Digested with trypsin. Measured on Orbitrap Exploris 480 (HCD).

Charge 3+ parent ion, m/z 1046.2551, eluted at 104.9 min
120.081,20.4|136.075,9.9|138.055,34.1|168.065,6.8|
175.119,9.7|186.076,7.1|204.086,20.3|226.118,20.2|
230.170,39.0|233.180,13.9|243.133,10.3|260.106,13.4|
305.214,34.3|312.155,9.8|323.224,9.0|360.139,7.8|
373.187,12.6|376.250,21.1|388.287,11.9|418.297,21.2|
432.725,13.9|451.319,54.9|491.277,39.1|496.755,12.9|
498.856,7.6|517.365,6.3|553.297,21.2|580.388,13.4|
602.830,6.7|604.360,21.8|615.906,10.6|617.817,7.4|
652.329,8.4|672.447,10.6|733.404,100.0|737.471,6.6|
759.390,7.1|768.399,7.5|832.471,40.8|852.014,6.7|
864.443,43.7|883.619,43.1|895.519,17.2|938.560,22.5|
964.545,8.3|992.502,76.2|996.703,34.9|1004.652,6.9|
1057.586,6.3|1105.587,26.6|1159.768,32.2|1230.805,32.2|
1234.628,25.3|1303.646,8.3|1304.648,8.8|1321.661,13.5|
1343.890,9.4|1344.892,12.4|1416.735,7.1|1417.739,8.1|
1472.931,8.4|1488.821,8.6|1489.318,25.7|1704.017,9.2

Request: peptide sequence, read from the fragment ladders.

The precursor ion at m/z 1046.2551 carries charge 3+, so its neutral mass is 3135.743 Da.

y series, C-terminal end first, starting from the mass of water plus a proton (19.018):
y1 451.319: +432.301 = K(+304.21)
y2 883.619: +432.300 = K(+304.21)
y3 996.703: +113.084 = L/I
y4 1159.768: +163.065 = Y
y5 1230.805: +71.037 = A
y6 1343.890: +113.085 = L/I
y7 1472.931: +129.041 = E
From the final y ion to the full peptide (MH+): 1663.82 = an unread stretch

Start at 1.007 (a proton) and follow the b series from the N-terminus:
b1 376.250: +375.243 = A with the terminal +304.21
b2 491.277: +115.027 = D
b3 604.360: +113.083 = L/I
b4 733.404: +129.044 = E
b5 864.443: +131.039 = M
b6 992.502: +128.059 = Q
b7 1105.587: +113.085 = L/I
b8 1234.628: +129.041 = E
b9 1321.661: +87.033 = S

Given the precursor mass, the b ion at 1321.661 and the y ion at 1472.931 break bonds that are 343.17 apart: an unread stretch

That gives (tmtpro)-ADLEMQLES[343.17 Da]ELAYLK(tmtpro)K(tmtpro); these steps do not settle the rest. L is written for L/I.

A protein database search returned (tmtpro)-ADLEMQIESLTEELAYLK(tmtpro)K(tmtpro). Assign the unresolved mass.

Gap 343.17 -> LTE (343.174)
Calculated mass 3135.756 Da; observed 3135.743 Da.

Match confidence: firm
Interpreted peaks: 136.075 imm Y | 243.133 internal LE | 260.106 internal MQ | 305.214 tag ion | 360.139 internal TEE | 373.187 internal MQI | 376.250 b1 | 451.319 y1 | 491.277 b2 | 498.856 y3(2+) | 580.388 y4(2+) | 604.360 b3 | 615.906 y5(2+) | 672.447 y6(2+) | 733.404 b4 | 852.014 y9(2+) | 864.443 b5 | 883.619 y2 | 992.502 b6 | 996.703 y3 | 1105.587 b7 | 1159.768 y4 | 1230.805 y5 | 1234.628 b8 | 1303.646 b9-H2O | 1304.648 b9-H2O+i | 1321.661 b9 | 1343.890 y6 | 1344.892 y6+i | 1416.735 b10-H2O | 1417.739 b10-H2O+i | 1472.931 y7